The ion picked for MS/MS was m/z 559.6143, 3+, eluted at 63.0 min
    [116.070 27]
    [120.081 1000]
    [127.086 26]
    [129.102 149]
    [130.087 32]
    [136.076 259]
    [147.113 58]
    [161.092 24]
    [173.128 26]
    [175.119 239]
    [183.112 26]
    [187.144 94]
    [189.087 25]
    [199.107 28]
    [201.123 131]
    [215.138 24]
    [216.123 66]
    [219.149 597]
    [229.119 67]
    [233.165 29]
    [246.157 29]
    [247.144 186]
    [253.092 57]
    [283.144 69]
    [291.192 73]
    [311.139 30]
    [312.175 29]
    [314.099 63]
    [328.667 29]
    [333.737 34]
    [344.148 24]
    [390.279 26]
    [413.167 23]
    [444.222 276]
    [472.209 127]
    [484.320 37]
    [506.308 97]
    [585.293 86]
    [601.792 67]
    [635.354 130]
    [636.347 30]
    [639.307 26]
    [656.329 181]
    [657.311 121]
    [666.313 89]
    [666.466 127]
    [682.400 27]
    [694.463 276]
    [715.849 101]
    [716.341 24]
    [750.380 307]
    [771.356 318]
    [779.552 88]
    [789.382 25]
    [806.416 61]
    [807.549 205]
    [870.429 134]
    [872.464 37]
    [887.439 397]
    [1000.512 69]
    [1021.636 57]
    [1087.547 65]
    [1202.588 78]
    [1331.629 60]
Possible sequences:
1. VFVEDSIHDEFLAR (99%)
Modified residues: none; Calculated monoisotopic mass: 1675.8206 Da; Mass error: +0.3 ppm; Bond coverage: 12 of 13; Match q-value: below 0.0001; Neutral mass: 1675.821 Da; Stretches of unproven order: F11-L12
Assigned peaks: 175.119: y1 | 246.157: y2 | 506.308: y4 | 635.354: y5 | 750.380: y6 | 887.439: y7 | 444.222: y7 2+ | 1000.512: y8 | 1087.547: y9 | 1202.588: y10 | 601.792: y10 2+ | 1331.629: y11 | 666.313: y11 2+ | 715.849: y12 2+ | 789.382: y13 2+ | 247.144: b2 | 716.341: b12 2+ | 657.311: y11-H2O 2+ | 219.149: a2 | 173.128: SI-CO internal | 183.112: SI-H2O internal | 201.123: SI internal | 229.119: VE internal | 253.092: HD internal | 120.081: imm(F)
Probable co-eluting peptide: ITRLPLLVDAIC(cam)HR (3+, m/z 559.66): 215.138: b2 | 312.175: y2 | 472.209: y3 | 484.320: b4 | 585.293: y4 | 656.329: y5 | 694.463: b6 | 771.356: y6 | 807.549: b7 | 870.429: y7 | 1021.636: b9

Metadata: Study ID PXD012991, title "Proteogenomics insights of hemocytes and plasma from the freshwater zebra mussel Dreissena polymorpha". The sample was prepared from Dreissena polymorpha. The peptides come from proteins digested with trypsin. Measured on Q Exactive.